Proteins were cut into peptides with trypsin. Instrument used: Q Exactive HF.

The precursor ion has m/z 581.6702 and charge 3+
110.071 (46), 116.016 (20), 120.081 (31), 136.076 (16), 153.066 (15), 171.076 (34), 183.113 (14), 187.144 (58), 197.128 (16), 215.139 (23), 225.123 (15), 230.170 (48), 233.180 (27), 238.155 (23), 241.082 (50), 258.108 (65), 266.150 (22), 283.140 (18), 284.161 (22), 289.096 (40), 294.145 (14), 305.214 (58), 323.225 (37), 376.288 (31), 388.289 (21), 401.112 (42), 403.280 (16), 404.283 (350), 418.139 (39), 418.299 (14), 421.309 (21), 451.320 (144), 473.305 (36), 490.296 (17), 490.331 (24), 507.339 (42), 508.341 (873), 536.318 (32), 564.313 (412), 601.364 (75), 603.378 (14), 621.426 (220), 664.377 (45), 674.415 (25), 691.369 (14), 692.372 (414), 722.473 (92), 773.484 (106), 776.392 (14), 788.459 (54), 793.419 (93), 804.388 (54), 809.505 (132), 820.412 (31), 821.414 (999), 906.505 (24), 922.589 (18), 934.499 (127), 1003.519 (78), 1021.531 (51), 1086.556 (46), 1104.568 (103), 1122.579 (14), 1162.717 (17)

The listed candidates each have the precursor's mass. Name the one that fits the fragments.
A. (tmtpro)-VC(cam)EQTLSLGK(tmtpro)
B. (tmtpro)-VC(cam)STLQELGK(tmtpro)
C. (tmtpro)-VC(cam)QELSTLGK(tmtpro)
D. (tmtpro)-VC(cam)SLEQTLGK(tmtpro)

C. The matched b and y ions number 8 for A, 6 for B, 13 for C and 9 for D.

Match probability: 0.99
Ions assigned: int(TL-CO) = 187.144; int(TL-H2O) = 197.128; int(TL) = 215.139; int(QE) = 258.108; int(C(cam)Q) = 289.096; tag ion = 305.214; a1+ = 376.288; b1+ = 404.283; int(C(cam)QE) = 418.139; y1+ = 451.320; y2-H2O+ = 490.331; y2+ = 508.341; a2+ = 536.318; b2+ = 564.313; y3+ = 621.426; a3+ = 664.377; b3+ = 692.372; y4+ = 722.473; a4+ = 793.419; b4-NH3+ = 804.388; y5+ = 809.505; b4+ = 821.414; a5+ = 906.505; y6+ = 922.589; b5+ = 934.499; b6-H2O+ = 1003.519; b6+ = 1021.531; b7-H2O+ = 1104.568; b7+ = 1122.579